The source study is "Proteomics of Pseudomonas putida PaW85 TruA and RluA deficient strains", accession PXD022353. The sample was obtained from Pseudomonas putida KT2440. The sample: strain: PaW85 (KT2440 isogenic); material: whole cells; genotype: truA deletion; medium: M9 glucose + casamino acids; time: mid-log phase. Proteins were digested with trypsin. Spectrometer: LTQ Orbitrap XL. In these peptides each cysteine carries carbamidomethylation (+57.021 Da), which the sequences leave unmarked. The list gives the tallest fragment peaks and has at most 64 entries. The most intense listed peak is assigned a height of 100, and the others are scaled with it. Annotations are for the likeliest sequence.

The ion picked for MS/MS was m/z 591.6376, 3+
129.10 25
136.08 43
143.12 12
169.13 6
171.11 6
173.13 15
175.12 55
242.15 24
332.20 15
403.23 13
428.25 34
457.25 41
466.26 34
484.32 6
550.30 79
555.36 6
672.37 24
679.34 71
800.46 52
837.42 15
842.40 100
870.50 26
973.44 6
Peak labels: 175.12 y(1) +R; 403.23 y(3) +LD; 550.30 y(4) +F; 679.34 y(5) +E; 842.40 y(6) +Y; 973.44 y(7) +M; 837.42 y(13)++; 672.37 b(6); 800.46 b(7) +K; 466.26 b(8)++ +M; 457.25 b(8)-H2O++; 173.13 a(2); 136.08 Y immonium
Peptide: VTLRSDKMYEFLDR
ID confidence: almost certain, 99%
Close rivals: none
Elemental formula: C78H125N21O24S; Monoisotopic mass: 1771.8927 Da; Precursor error: -1.0 ppm; Bond coverage: 8 of 13; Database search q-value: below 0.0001; Source protein: Large ribosomal subunit protein uL5 (rplE, Q88QM3); Organism: Pseudomonas putida